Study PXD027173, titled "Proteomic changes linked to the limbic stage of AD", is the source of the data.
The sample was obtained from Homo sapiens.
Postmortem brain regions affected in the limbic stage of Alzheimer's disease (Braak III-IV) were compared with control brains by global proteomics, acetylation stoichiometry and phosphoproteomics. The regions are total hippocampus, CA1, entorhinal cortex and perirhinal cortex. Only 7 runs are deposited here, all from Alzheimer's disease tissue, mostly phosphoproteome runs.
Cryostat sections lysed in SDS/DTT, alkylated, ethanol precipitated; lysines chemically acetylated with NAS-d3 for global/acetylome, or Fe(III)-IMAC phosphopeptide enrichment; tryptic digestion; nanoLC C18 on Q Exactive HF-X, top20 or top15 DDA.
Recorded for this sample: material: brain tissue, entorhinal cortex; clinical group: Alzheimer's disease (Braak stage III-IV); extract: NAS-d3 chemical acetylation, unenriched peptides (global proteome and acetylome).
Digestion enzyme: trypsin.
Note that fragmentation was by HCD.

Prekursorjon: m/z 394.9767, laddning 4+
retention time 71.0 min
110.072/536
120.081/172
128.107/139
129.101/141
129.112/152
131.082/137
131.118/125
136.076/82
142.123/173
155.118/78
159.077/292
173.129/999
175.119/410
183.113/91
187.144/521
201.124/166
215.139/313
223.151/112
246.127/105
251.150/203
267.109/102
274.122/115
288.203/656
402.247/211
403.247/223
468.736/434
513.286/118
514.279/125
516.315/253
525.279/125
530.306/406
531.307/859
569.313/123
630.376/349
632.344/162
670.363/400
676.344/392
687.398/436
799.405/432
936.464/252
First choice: ITVTLLHETGSHIR, probability 99%
Theoretical neutral mass: 1575.8733 Da; Mass error: +2.8 ppm; Intensity explained: 41%; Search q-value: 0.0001; Protein: Kinesin-like protein KIF1A (KIF1A, Q12756); Location: 1177-1190; Measured neutral mass: 1575.878 Da; Order not shown by the fragments: I1-T2, T4-L5, G10-H12
Fragment ions: 175.119 y1; 288.203 y2; 569.313 y5; 670.363 y6; 799.405 y7; 936.464 y8; 468.736 y8(2+); 525.279 y9(2+); 632.344 y11(2+); 215.139 b2; 187.144 a2; 110.072 imm H; 129.112 imm R